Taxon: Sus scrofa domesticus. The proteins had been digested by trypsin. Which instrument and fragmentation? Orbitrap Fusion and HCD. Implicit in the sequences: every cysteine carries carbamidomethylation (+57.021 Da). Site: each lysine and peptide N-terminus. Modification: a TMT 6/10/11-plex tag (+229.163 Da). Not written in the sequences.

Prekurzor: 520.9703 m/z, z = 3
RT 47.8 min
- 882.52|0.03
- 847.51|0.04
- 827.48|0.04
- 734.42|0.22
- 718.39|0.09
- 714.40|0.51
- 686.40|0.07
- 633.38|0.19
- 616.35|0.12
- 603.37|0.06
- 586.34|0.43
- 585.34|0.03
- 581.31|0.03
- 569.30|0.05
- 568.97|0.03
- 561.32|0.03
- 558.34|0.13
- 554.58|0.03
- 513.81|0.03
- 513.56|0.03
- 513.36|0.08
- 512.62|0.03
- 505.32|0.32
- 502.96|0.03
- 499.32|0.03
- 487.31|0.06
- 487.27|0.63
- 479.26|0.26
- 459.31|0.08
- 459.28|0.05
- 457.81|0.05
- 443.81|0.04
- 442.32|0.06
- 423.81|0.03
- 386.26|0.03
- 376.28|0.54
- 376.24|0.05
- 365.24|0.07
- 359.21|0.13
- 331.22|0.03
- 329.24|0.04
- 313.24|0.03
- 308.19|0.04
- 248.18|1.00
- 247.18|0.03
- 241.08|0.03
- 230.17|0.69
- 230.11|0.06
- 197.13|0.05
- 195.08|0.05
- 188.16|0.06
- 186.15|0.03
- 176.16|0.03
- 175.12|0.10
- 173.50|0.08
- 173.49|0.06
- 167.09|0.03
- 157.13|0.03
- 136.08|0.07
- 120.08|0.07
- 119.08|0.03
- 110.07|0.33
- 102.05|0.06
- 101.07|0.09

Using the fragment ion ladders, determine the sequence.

Precursor m/z = 520.9703, charge = 3+, neutral mass = 1559.889 Da.

y series, read from the C-terminus, starting from water plus a proton (19.018):
y1 376.28: +357.26 = K(+229.16)
y2 505.32: +129.04 = E
y3 633.38: +128.06 = Q
y4 734.42: +101.04 = T
y5 847.51: +113.09 = L/I
Beyond the last y ion, up to the whole peptide (MH+): 713.39 = an open gap

b-ion ladder, read starting at the N-terminus, from a single proton (1.007):
b1 359.21: +358.20 = E with the terminal +229.16
b2 487.27: +128.06 = Q
b3 586.34: +99.07 = V
b4 714.40: +128.06 = Q
b5 827.48: +113.08 = L/I

Matched peptide: EQVQITQEK. Calculated mass: 1559.892 Da. The ladders do not distinguish L from I.

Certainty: firm
Fragment assignments: 101.07 imm(Q); 102.05 imm(E); 230.11 int TQ; 230.17 cleaved tag; 308.19 y3-H2O(2+); 331.22 a1; 359.21 b1; 376.28 y1; 459.28 a2; 487.27 b2; 487.31 y2-H2O; 505.32 y2; 558.34 a3; 586.34 b3; 616.35 y3-NH3; 633.38 y3; 686.40 a4; 714.40 b4; 734.42 y4; 827.48 b5; 847.51 y5